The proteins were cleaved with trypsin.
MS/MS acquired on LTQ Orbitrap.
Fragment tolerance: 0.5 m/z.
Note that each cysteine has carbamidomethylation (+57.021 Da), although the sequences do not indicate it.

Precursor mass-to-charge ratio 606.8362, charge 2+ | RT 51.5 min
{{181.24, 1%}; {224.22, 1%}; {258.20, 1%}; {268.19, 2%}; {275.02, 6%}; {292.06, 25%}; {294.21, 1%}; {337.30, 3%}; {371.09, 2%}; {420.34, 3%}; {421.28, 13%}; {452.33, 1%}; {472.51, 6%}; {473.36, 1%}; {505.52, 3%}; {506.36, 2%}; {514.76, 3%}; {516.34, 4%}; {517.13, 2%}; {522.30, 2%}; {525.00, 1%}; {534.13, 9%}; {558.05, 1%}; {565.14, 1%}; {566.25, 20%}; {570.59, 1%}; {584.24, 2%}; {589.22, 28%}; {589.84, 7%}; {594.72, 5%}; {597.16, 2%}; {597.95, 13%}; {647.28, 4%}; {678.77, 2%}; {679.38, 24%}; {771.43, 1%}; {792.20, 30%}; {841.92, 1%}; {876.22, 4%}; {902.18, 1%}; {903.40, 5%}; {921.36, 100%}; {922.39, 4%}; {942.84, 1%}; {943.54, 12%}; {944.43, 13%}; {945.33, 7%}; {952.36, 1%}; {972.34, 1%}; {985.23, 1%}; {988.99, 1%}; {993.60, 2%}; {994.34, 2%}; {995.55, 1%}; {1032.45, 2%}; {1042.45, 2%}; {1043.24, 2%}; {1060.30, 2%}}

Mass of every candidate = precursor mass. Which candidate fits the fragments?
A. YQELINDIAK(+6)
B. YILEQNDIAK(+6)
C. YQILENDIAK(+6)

It's A: YQELINDIAK(+6).

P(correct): 99%
Assigned peaks: 921.36: y8, 792.20: y7, 292.06: b2, 679.38: y6, 566.25: y5, 597.95: precursor-18(2+), 421.28: b3, 534.13: b4, 275.02: b2-17, 903.40: y8-18, 876.22: b7, 647.28: b5, 922.39: y8 M+1, 337.30: y3